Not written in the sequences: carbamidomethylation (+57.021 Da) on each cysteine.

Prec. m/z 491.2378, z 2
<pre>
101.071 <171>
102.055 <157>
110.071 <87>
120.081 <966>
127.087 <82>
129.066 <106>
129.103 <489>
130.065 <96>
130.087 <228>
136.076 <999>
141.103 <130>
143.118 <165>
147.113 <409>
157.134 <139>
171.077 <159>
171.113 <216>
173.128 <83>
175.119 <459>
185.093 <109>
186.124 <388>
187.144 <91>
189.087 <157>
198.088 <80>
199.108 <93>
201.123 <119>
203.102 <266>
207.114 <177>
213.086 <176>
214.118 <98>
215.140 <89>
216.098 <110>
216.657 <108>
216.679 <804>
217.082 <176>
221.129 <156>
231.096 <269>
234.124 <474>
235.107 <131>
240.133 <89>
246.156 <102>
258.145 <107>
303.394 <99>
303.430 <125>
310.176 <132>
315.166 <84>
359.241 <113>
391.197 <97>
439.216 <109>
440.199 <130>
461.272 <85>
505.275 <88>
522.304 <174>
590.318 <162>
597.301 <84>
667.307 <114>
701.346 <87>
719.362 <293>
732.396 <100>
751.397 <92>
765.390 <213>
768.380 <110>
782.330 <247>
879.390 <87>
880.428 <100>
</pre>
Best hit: TDNEYLAR
Certainty: firm, 99%
Chemical formula: C41H64N12O16; Calculated monoisotopic mass: 980.4563 Da; Explained intensity: 21%; Cleavages seen: 5 of 7; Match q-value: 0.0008; Precursor neutral mass: 980.461 Da; Order not shown by the fragments: T1-D2, N3-E4
Peak labels: immonium E 102.055; immonium Y 136.076; y1 175.119; a2 189.087; b2 217.082; y2 246.156; y3 359.241; y4-NH3 505.275; y4 522.304; y6 765.390

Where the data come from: Digestion: trypsin. The data were collected using HCD fragmentation.